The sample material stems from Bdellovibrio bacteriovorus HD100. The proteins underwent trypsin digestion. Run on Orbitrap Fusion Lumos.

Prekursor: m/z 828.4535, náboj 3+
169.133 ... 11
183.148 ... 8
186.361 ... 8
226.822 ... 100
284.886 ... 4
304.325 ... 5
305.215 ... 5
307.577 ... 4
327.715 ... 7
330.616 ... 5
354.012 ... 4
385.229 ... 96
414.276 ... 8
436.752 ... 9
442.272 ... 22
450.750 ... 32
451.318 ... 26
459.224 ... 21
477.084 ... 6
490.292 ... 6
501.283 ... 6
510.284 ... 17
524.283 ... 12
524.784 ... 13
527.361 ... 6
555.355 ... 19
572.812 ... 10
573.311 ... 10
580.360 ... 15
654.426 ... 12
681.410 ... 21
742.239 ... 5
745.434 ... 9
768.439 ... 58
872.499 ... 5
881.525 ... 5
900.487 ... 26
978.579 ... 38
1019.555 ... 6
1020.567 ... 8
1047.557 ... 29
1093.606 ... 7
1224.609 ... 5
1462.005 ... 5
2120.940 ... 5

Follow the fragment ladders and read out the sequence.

In neutral form, the 3+ precursor at m/z 828.4535 has a mass of 2482.339 Da.

Starting from water plus a proton (19.018), the y series reads from the C-terminus:
y1 451.318: +432.300 = K(+304.21)
y2 580.360: +129.042 = E
y3 681.410: +101.050 = T
y4 768.439: +87.029 = S
y5 881.525: +113.086 = L/I
y6 978.579: +97.054 = P
y7 1093.606: +115.027 = D
Going from the last y ion to the whole peptide (MH+): 1389.74 = a gap that this step does not resolve

b ladder, starting at 1.007 for a proton, read from the N-terminus:
b1 442.272: +441.265 = H with the terminal +304.21
b2 555.355: +113.083 = L/I
b3 654.426: +99.071 = V
b5 900.487: +246.061 = perhaps D + M (order unknown)
b6 1047.557: +147.070 = F

Across the two ladders, b 1047.557 to the complement of y 1093.606: 343.19 = a gap that this step does not resolve

Reading, N- to C-terminus: [TMTpro]-HLV[gap 246.061]F[gap 343.19]DPLSTEK[TMTpro] (unresolved stretches are given as masses). Any L could be I.

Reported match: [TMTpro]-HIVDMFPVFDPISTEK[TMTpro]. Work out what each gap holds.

- DM: calculated 246.067, observed 246.061
- PVF: calculated 343.190, observed 343.19
The peptide's calculated mass is 2482.343 Da.

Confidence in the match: 99%
What each peak is: 451.318: y1, 580.360: y2, 681.410: y3, 768.439: y4, 881.525: y5, 978.579: y6, 1093.606: y7, 442.272: b1, 555.355: b2, 654.426: b3, 327.715: b3^2, 385.229: b4^2, 900.487: b5, 450.750: b5^2, 1047.557: b6, 524.283: b6^2, 572.812: b7^2, 414.276: a1, 527.361: a2, 872.499: a5, 459.224: int(IVDM), 305.215: intact tag, 524.784: b6^2 13C, 573.311: b7^2 13C